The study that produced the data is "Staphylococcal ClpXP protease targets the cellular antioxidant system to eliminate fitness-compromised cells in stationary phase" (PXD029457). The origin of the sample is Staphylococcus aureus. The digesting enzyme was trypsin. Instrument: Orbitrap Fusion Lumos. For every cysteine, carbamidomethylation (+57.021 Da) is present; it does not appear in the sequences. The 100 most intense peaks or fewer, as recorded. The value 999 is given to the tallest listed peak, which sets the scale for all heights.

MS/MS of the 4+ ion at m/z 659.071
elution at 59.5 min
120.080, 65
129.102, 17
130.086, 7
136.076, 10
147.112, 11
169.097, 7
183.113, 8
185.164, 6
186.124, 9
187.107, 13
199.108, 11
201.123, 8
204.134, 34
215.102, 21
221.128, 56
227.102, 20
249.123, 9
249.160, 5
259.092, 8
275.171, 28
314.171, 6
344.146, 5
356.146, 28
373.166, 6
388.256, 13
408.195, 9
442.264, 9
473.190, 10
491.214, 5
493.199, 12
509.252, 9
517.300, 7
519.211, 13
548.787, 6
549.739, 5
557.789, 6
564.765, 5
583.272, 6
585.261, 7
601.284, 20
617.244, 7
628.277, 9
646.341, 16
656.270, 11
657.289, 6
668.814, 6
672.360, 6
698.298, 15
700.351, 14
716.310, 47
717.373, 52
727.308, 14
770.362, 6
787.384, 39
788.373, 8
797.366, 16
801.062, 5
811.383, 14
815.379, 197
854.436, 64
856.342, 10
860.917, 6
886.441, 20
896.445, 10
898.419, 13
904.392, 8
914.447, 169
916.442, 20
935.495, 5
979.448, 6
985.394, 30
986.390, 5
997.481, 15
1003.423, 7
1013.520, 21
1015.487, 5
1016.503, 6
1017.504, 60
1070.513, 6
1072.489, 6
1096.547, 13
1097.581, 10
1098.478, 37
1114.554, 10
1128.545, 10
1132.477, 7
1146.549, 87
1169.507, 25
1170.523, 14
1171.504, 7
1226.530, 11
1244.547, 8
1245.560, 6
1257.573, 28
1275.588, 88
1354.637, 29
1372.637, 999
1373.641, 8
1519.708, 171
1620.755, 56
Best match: VDEEKDVVVTFPEEYHAEELAGK (0.99)
Modifications: none; Molecular formula: C117H177N27O42; Theoretical neutral mass: 2632.2544 Da; Share of listed intensity explained: 87%; Bond coverage: 21 of 22; Organism: Staphylococcus aureus; Precursor neutral mass: 2632.255 Da; Stretches of unproven order: V1-D2
Fragment annotation:
y1 147.112
y2 204.134
y3 275.171
y4 388.256
y5 517.300
y6 646.341
y7 717.373
y8 854.436
y9 1017.504
y9²⁺ 509.252
y10 1146.549
y11 1275.588
y12 1372.637
y13 1519.708
y14 1620.755
b2 215.102
b3 344.146
b4 473.190
b5 601.284
b6 716.310
b7 815.379
b7²⁺ 408.195
b8 914.447
b9 1013.520
b10 1114.554
b10²⁺ 557.789
y1-H2O 129.102
y1-NH3 130.086
y2-H2O 186.124
y7-NH3 700.351
y10-H2O 1128.545
y10-H2O²⁺ 564.765
y11-H2O 1257.573
y12-H2O 1354.637
b5-H2O 583.272
b6-H2O 698.298
b7-H2O 797.366
b8-H2O 896.445
b10-H2O 1096.547
a2 187.107
a7 787.384
VT-H2O internal 183.113
PE-CO internal 199.108
VT internal 201.123
TF-CO internal 221.128
PE internal 227.102
TF internal 249.123
EE internal 259.092
DVV internal 314.171
PEE internal 356.146
KDVV internal 442.264
PEEY internal 519.211
PEEYH internal 656.270
PEEYHA internal 727.308
imm. F 120.080
imm. Y 136.076
y12 13C 1373.641